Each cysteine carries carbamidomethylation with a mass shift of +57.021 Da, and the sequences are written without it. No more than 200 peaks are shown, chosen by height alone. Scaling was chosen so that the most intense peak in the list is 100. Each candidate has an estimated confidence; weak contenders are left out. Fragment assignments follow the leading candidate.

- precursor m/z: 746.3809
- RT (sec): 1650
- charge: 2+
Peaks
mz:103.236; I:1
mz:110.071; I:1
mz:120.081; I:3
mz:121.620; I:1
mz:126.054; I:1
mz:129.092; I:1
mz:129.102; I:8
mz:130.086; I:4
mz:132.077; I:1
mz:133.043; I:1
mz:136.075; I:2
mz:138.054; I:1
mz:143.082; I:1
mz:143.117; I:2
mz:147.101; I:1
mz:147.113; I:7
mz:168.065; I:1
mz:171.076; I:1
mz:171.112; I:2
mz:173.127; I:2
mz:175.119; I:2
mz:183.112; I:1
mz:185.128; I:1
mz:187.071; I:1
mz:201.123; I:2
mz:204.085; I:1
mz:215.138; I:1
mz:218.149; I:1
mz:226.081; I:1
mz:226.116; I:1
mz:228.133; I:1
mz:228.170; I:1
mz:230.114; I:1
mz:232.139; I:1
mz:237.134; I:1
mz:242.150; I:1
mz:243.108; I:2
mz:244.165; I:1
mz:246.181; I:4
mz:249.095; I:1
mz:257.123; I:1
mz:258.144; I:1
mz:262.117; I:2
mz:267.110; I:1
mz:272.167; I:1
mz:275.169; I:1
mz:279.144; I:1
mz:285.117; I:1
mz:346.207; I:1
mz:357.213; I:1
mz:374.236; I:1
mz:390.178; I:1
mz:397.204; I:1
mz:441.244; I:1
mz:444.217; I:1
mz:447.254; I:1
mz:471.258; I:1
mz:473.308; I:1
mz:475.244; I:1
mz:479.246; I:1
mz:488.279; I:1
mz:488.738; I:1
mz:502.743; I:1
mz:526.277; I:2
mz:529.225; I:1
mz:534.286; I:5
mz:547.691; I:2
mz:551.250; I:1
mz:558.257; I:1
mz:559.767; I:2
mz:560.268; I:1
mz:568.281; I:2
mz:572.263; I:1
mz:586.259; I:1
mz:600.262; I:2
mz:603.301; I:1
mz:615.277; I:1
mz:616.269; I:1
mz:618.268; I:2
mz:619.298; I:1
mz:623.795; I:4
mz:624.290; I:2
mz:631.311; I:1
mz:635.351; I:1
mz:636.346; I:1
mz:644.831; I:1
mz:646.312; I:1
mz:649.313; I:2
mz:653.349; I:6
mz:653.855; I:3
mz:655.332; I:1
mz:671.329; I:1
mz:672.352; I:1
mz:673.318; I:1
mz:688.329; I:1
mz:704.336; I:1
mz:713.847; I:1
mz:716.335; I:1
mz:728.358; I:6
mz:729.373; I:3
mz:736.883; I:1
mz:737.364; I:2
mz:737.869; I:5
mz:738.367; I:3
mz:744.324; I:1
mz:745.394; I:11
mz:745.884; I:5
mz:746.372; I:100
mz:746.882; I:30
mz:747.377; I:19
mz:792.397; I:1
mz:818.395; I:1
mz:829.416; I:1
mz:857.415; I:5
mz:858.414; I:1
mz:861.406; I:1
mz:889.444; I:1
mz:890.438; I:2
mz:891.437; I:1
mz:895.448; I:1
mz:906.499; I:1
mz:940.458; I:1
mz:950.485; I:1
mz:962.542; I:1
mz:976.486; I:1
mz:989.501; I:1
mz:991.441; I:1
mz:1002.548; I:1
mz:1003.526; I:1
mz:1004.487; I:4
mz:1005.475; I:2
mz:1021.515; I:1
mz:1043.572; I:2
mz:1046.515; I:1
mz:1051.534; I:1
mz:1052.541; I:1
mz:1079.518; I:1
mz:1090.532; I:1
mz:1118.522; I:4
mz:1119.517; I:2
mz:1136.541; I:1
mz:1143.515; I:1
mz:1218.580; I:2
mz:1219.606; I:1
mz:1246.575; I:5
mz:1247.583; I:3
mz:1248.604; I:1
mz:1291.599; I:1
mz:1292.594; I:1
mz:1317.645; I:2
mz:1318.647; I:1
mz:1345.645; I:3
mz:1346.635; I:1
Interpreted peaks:
mz,ion
147.113,y1 +K
246.181,y2 +V
374.236,y3 +Q
488.279,y4 +N
635.351,y5 +F
906.499,y8 +GTI
653.349,y11^2 +NER
187.071,b2 +AD
586.259,b5 +NER
744.324,b7 +GT
857.415,b8 +I
1004.487,b9 +F
502.743,b9^2
1118.522,b10 +N
559.767,b10^2
1246.575,b11 +Q
623.795,b11^2
1345.645,b12 +V
673.318,b12^2
129.102,y1-18
130.086,y1-17
228.170,y2-18
357.213,y3-17
471.258,y4-17
644.831,y11-17^2
551.250,b10-17^2
615.277,b11-17^2
716.335,a7
829.416,a8
976.486,a9
1090.532,a10
1218.580,a11
1317.645,a12
737.364,prec-18^2
737.869,prec-17^2
215.138,internal-TI
228.133,internal-QV
243.108,internal-NQ
262.117,internal-FN
390.178,internal-FNQ
444.217,internal-ERGT
120.081,F immonium
560.268,b10^2 13C
653.855,y11^2 13C
738.367,prec-17^2 13C
858.414,b8 13C
1119.517,b10 13C
1247.583,b11 13C
1318.647,a12 13C
Peptide matches: {"ADNERGTIFNQVK": "very strong"}
Modifications: none; Elemental formula: C63H102N20O22; Error: -0.3 ppm; Explained intensity: 29%; Bond coverage: 8 of 12; Measured neutral mass: 1490.747 Da

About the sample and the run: Digest: trypsin.